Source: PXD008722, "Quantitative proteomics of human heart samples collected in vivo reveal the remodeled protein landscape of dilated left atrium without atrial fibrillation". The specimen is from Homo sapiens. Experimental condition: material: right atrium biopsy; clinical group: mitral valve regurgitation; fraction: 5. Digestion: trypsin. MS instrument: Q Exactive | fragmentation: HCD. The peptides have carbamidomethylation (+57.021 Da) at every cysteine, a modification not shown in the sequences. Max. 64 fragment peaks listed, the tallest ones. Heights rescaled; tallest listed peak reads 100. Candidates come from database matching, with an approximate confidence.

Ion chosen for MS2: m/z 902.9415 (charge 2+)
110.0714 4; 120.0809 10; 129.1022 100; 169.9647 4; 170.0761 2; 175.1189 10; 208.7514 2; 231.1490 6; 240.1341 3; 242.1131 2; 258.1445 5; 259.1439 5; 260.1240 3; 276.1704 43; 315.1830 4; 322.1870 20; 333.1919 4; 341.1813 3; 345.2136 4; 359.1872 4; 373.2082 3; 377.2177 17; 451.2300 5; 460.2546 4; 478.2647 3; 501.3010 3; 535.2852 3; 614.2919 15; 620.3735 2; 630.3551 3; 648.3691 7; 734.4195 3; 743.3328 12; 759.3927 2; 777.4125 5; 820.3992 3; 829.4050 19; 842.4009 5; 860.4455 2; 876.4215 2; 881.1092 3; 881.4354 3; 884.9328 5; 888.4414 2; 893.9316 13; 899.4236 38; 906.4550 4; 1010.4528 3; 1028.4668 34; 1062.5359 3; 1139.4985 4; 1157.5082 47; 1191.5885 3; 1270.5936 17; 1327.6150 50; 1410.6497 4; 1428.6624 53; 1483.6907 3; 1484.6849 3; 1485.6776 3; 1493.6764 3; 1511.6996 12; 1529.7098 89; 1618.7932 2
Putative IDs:
1. FKTTGLEEGVEYEFR	0.99
Precursor error: +0.3 ppm; Backbone bonds with an ion: 14 of 14; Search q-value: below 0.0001; Protein: Titin (TTN, Q8WZ42); Organism: Homo sapiens; Measured neutral mass: 1803.868 Da; Stretches of unproven order: none
Matched peaks:
y1: 175.1189
y2: 322.1870
y3: 451.2300
y4: 614.2919
y5: 743.3328
y6: 842.4009
y7: 899.4236
y8: 1028.4668
y9: 1157.5082
y10: 1270.5936
y11: 1327.6150
y12: 1428.6624
y13: 1529.7098
y14++: 829.4050
b2: 276.1704
b3: 377.2177
b4: 478.2647
b5: 535.2852
b6: 648.3691
b7: 777.4125
b8: 906.4550
b10: 1062.5359
b11: 1191.5885
b13: 1483.6907
y8-H2O: 1010.4528
y9-H2O: 1139.4985
y12-H2O: 1410.6497
y13-H2O: 1511.6996
y14-H2O++: 820.3992
b2-NH3: 259.1439
b4-H2O: 460.2546
b6-H2O: 630.3551
b8-H2O: 888.4414
a6: 620.3735
precursor-H2O++: 893.9316
int TTG-H2O: 242.1131
int TTG: 260.1240
int TTGL: 373.2082
F immonium: 120.0809
b13 isotope: 1484.6849
b13 2nd isotope: 1485.6776